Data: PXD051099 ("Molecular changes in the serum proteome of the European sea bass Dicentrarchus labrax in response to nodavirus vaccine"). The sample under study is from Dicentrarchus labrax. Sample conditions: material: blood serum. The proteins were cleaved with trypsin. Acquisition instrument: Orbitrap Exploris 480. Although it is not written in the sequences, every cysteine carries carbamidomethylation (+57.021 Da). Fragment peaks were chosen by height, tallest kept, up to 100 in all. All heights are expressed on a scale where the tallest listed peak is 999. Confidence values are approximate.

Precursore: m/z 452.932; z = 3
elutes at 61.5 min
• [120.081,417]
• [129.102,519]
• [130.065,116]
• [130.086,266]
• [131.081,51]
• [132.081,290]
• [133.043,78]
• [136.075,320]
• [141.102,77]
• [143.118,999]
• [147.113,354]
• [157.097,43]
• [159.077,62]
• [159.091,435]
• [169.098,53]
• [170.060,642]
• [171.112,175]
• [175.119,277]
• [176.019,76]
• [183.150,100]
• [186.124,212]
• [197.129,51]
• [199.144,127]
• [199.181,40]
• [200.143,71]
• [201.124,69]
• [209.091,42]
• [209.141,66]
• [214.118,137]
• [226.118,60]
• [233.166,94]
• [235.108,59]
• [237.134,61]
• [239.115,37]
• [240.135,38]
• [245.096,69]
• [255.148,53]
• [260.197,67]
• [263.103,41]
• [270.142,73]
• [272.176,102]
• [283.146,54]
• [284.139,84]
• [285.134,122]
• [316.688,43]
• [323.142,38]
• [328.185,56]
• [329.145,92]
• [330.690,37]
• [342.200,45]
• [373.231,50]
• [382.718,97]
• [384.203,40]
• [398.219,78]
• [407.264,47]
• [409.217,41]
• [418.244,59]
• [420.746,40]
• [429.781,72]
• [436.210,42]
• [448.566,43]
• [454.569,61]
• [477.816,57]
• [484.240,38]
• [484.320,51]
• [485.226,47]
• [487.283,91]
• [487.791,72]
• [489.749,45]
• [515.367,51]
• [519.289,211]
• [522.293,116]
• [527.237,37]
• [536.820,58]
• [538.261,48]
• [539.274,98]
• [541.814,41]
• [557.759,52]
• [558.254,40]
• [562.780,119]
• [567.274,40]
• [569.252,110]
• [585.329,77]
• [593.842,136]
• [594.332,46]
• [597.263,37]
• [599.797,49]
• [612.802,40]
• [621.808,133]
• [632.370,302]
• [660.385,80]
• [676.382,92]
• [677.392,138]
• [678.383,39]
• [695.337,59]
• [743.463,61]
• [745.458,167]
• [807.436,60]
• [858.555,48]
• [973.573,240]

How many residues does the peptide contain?
A total of 12 residues.

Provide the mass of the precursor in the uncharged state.
Neutral mass: 1355.774 Da; formula: (m/z − 1.00728) × 3.

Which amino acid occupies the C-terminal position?
R (arginine).

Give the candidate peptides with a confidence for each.
1) GLNVDLLLTKDR, firm, 99%

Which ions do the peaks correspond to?
143.12 is a2 | 171.11 is b2 | 175.12 is y1 | 316.69 is y5 2+ | 328.19 is int VDL | 329.15 is int NVD | 342.20 is int DLL | 373.23 is y6 2+ | 418.24 is y3 | 429.78 is y7 2+ | 487.28 is y8 2+ | 519.29 is y4 | 536.82 is y9 2+ | 585.33 is y10-NH3 2+ | 593.84 is y10 2+ | 594.33 is b6-H2O | 632.37 is y5 | 745.46 is y6 | 858.56 is y7 | 973.57 is y8

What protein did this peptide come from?
Inter-alpha-trypsin inhibitor heavy chain H3 (ITIH3, E6ZFW4), residues 694 to 705 (other genes whose proteins hold it: 1).